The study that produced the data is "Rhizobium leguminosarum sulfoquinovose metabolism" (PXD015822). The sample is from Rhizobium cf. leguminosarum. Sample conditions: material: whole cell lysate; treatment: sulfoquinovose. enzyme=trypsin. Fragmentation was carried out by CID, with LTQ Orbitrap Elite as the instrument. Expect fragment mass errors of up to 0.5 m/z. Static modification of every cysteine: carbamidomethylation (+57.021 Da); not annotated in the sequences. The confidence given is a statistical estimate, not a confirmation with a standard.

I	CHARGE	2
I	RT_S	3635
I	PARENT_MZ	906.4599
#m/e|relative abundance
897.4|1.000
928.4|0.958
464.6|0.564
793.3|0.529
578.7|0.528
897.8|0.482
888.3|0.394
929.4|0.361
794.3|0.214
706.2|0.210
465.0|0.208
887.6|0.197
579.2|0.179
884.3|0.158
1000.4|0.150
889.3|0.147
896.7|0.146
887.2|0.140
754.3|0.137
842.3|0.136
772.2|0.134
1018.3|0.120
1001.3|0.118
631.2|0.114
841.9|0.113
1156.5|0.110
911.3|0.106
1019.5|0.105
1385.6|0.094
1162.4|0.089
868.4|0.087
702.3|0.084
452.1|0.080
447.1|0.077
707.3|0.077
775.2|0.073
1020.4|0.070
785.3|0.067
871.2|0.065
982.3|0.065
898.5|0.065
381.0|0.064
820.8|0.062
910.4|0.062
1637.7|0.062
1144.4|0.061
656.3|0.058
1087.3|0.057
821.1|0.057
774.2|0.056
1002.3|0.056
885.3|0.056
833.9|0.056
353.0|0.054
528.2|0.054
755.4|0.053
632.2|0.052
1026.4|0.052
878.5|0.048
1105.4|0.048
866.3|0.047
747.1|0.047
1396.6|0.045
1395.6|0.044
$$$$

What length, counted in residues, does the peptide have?
Residues: 16.

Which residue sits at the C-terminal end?
Arginine, written R.

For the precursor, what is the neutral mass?
1810.905 Da, which is the difference m/z − 1.00728 multiplied by 2.

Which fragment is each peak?
381.0 b4-H2O | 452.1 b5-H2O | 528.2 y4-H2O | 578.7 y9^2+ | 656.3 b7 | 702.3 y5 | 842.3 y15^2+ | 866.3 b9-H2O | 884.3 b9 | 885.3 b9 M+1 | 897.4 precursor-H2O^2+ | 910.4 y7-H2O | 928.4 y7 | 929.4 y7 M+1 | 1026.4 y8-NH3 | 1156.5 y9 | 1396.6 y12-NH3 | 1637.7 b15

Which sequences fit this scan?
ELGVAADIDPEREIER (confidence 0.99)

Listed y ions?
y5, y7, y9 and y15.

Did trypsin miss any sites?
The sequence shows 1: after R12.

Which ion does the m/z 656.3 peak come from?
m/z: 656.3 | Ion: b7 | Description: the first 7 residues (ELGVAAD), charge 1+